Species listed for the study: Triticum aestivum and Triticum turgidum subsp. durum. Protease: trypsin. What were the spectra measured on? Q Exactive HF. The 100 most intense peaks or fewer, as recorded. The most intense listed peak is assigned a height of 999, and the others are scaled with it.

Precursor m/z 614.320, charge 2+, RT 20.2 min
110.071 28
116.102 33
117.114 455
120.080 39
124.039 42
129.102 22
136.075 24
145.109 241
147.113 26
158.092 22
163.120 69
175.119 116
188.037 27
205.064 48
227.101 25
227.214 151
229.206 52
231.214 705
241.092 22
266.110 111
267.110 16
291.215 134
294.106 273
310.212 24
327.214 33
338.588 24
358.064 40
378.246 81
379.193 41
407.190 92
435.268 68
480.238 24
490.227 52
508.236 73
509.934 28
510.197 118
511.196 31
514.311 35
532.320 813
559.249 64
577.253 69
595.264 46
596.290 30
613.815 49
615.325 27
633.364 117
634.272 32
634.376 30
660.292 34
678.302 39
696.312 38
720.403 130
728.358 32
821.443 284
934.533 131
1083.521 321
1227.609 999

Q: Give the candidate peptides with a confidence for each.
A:
* [iTRAQ4plex]-C[Methylthio]ITSTPGSK[iTRAQ4plex], firm

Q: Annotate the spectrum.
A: 532.320 (y4+); 117.114 (reporter); 821.443 (y7+); 294.106 (b1+); 145.109 (tag ion); 291.215 (y1+); 934.533 (y8+); 720.403 (y6+); 633.364 (y5+); 266.110 (a1+); 407.190 (b2+); 378.246 (y2+); 508.236 (b3+); 577.253 (b4-H2O+); 435.268 (y3+); 490.227 (b3-H2O+); 595.264 (b4+); 379.193 (a2+); 678.302 (b5-H2O+); 696.312 (b5+); 514.311 (y4-H2O+); 116.102 (reporter); 480.238 (a3+)

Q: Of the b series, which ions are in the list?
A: b1, b2, b3, b4 and b5.

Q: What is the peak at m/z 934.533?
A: Peak at m/z 934.533, assigned y8+: the last 8 residues (ITSTPGSK), charge 1+.